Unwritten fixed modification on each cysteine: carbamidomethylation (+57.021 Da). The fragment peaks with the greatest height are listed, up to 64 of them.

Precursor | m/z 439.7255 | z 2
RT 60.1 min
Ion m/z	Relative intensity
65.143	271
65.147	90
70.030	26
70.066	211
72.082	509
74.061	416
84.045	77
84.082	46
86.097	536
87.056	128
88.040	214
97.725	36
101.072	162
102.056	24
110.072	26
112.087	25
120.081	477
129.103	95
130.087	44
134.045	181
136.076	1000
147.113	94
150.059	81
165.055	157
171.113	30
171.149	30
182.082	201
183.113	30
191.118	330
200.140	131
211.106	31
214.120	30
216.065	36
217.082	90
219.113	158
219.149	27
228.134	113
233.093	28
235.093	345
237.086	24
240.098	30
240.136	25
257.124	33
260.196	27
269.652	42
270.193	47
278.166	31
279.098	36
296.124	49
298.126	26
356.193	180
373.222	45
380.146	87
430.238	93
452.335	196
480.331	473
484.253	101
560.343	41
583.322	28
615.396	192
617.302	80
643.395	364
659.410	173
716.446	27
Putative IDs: {"NLQQVNY": 0.50}
Precursor neutral mass: 877.436 Da
Matched peaks: 72.08 [Imm-V]; 84.05 [Imm-Q-17]; 86.10 [Imm-L/I]; 87.06 [a1]; 101.07 [Imm-Q]; 136.08 [Imm-Y]; 182.08 [y1]; 200.14 [a2]; 211.11 [b2-17]; 228.13 [b2]; 279.10 [y2-17]; 296.12 [y2]; 356.19 [b3]; 484.25 [b4]; 583.32 [b5]

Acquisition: Organism of origin: Nematostella vectensis. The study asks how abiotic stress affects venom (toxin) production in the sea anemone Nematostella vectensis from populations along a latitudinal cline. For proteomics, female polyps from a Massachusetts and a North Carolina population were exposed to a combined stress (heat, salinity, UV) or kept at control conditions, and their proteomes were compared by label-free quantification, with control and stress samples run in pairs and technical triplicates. Sample details: material: whole polyps (3 females pooled); strain: North Carolina population; treatment: control (20 °C, normal conditions). Digestion of the proteins employed trypsin. Instrument and fragmentation method: Q Exactive, HCD.